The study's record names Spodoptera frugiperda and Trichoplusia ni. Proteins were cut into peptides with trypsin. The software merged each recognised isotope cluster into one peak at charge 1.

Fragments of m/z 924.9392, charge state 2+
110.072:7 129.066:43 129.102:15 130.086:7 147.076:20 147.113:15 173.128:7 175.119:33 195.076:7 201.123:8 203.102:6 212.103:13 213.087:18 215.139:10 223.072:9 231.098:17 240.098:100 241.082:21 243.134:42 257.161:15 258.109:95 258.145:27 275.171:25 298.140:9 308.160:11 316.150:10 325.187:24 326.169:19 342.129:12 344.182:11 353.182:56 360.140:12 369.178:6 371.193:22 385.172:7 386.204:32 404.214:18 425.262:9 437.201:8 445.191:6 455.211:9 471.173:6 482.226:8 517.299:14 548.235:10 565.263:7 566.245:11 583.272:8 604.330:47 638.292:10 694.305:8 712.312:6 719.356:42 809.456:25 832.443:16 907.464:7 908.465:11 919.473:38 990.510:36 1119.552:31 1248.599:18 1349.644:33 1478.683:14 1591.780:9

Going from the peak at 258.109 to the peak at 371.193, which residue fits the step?
A gap of 113.084 fits leucine or isoleucine (L/I), residue mass 113.084.

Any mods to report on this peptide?
No, none.

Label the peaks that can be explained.
* 147.113 = y1 +K
* 275.171 = y2 +Q
* 404.214 = y3 +E
* 517.299 = y4 +L
* 604.330 = y5 +S
* 719.356 = y6 +D
* 832.443 = y7 +I
* 919.473 = y8 +S
* 990.510 = y9 +A
* 1119.552 = y10 +E
* 1248.599 = y11 +E
* 1349.644 = y12 +T
* 1478.683 = y13 +E
* 1591.780 = y14 +L
* 258.109 = b2 +EQ
* 371.193 = b3 +L
* 129.102 = y1-H2O
* 130.086 = y1-NH3
* 257.161 = y2-H2O
* 258.145 = y2-NH3
* 386.204 = y3-H2O
* 240.098 = b2-H2O
* 241.082 = b2-NH3
* 353.182 = b3-H2O
* 482.226 = b4-H2O
* 583.272 = b5-H2O
* 712.312 = b6-H2O
* 173.128 = internal-SI-CO
* 201.123 = internal-SI
* 203.102 = internal-ET-CO
* 213.087 = internal-ET-H2O
* 215.139 = internal-LE-CO
* 231.098 = internal-ET
* 243.134 = internal-LE
* 298.140 = internal-SID-H2O
* 316.150 = internal-SID
* 326.169 = internal-LET-H2O
* 342.129 = internal-ETE-H2O
* 344.182 = internal-LET
* 360.140 = internal-ETE
* 445.191 = internal-DSLE

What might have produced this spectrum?
EQLETEEASIDSLEQK
Assignment confidence: almost certain
Not ruled out: n/a

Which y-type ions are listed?
y1, y2, y3, y4, y5, y6, y7, y8, y9, y10, y11, y12, y13 and y14.

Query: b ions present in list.
b2 and b3.